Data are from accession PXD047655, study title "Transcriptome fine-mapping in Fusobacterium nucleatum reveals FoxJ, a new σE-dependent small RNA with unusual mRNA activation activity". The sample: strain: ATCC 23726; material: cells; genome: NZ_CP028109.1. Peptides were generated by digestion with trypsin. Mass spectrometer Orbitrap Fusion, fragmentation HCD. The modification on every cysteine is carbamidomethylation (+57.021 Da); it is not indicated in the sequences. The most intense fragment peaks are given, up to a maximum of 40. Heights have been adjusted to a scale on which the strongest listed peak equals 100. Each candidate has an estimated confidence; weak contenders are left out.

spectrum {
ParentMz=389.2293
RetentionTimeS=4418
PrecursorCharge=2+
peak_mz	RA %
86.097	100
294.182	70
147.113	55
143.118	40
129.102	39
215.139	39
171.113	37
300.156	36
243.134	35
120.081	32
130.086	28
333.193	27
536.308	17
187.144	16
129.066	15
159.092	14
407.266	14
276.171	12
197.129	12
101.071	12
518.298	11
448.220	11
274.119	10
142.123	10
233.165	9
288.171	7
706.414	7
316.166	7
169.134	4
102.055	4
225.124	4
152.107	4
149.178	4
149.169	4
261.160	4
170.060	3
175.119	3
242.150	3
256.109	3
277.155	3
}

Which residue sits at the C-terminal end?
Lysine (K)

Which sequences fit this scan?
AGIEIFK 99%

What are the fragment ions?
m/z 86.097: immonium L/I
m/z 101.071: a_2
m/z 102.055: immonium E
m/z 120.081: immonium F
m/z 129.066: b_2
m/z 129.102: y_1-H2O
m/z 130.086: y_1-NH3
m/z 143.118: internal GI-CO
m/z 147.113: y_1
m/z 171.113: internal GI
m/z 215.139: internal IE-CO
m/z 225.124: internal IE-H2O
m/z 233.165: internal IF-CO
m/z 242.150: b_3
m/z 243.134: internal IE
m/z 261.160: internal IF
m/z 276.171: y_2-H2O
m/z 277.155: y_2-NH3
m/z 294.182: y_2
m/z 300.156: internal GIE
m/z 407.266: y_3
m/z 518.298: y_4-H2O
m/z 536.308: y_4
m/z 706.414: y_6